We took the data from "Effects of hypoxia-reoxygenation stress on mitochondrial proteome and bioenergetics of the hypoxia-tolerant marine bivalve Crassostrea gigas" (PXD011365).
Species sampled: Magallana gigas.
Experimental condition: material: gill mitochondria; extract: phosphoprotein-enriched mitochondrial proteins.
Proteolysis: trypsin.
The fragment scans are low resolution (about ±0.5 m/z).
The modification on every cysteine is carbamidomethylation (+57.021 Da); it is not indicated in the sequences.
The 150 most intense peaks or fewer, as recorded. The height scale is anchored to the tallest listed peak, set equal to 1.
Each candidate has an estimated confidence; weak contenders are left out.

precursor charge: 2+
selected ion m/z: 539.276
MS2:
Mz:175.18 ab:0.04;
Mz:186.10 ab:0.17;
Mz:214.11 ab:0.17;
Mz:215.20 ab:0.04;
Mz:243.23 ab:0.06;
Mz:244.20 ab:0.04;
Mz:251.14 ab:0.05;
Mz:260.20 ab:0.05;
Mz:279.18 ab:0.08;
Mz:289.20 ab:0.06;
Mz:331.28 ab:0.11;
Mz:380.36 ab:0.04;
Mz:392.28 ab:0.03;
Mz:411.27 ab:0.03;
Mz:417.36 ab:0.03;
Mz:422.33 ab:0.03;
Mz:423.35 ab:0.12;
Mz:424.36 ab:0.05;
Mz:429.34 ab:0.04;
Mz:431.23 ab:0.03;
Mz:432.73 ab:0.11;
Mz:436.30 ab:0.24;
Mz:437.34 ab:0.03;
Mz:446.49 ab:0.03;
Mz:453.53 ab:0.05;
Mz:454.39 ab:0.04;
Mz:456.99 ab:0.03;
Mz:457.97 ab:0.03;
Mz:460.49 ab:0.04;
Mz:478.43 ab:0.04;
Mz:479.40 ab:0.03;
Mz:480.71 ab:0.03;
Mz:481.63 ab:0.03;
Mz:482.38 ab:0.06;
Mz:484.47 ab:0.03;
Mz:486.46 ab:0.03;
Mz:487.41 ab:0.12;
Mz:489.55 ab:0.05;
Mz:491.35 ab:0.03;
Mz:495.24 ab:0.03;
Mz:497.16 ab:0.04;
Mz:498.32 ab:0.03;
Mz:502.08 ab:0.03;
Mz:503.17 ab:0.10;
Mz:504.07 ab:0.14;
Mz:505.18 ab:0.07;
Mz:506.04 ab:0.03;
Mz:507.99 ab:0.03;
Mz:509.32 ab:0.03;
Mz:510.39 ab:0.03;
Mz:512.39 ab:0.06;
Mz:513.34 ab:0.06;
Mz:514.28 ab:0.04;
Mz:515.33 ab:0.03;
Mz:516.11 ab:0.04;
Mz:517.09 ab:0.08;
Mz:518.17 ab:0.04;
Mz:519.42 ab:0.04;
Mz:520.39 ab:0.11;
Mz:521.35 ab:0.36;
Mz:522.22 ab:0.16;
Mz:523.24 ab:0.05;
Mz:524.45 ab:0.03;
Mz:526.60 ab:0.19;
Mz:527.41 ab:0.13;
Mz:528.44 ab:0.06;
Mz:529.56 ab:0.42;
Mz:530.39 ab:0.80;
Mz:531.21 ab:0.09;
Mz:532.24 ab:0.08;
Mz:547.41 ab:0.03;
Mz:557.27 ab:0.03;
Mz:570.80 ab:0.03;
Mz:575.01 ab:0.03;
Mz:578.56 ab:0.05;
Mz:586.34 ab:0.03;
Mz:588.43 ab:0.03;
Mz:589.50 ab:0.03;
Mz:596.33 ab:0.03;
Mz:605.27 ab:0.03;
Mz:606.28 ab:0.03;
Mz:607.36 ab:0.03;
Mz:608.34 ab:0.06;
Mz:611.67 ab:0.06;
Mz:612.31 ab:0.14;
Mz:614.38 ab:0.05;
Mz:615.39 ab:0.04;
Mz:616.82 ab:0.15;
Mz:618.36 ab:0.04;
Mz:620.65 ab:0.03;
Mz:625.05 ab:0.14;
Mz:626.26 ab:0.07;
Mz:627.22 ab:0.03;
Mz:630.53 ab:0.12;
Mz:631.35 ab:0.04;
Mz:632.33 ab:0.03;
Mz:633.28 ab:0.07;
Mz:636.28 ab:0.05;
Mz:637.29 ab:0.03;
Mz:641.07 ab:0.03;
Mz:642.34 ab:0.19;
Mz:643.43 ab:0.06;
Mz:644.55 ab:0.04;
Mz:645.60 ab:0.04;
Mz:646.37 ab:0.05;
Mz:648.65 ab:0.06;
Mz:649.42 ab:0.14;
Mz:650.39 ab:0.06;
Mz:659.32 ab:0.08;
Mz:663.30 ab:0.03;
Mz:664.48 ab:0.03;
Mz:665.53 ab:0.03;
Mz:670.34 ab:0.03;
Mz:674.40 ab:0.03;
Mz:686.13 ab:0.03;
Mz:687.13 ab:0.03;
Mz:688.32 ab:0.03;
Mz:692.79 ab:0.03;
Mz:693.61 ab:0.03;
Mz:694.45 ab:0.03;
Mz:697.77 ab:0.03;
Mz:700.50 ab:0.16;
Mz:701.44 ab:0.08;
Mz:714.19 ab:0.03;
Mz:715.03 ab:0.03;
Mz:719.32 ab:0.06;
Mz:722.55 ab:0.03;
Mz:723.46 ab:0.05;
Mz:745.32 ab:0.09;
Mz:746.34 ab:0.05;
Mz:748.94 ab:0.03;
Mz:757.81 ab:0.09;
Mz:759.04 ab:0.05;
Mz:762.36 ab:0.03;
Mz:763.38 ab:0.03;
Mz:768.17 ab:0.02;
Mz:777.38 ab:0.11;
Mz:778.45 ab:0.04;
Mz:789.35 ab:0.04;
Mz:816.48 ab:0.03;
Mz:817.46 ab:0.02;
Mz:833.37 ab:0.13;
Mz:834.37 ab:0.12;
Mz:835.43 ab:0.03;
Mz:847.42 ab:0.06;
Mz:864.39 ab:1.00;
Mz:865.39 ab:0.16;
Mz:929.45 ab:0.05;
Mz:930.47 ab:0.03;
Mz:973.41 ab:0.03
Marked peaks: 175.18 is y1+ | 289.20 is y2+ | 436.30 is y3+ | 649.42 is y5+ | 777.38 is y6+ | 864.39 is y7+ | 432.73 is y7++ | 214.11 is b2+ | 642.34 is b6+ | 789.35 is b7+ | 186.10 is a2+ | 530.39 is prec-H2O++ | 437.34 is y3+ iso1 | 643.43 is b6+ iso1 | 650.39 is y5+ iso1 | 778.45 is y6+ iso1 | 865.39 is y7+ iso1
Suggested sequence: NVSQNVFNR - 99%
Modifications: none | Theoretical neutral mass: 1076.5363 Da | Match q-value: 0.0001 | Observed mass: 1076.537 Da | Order not shown by the fragments: N1-V2, N5-V6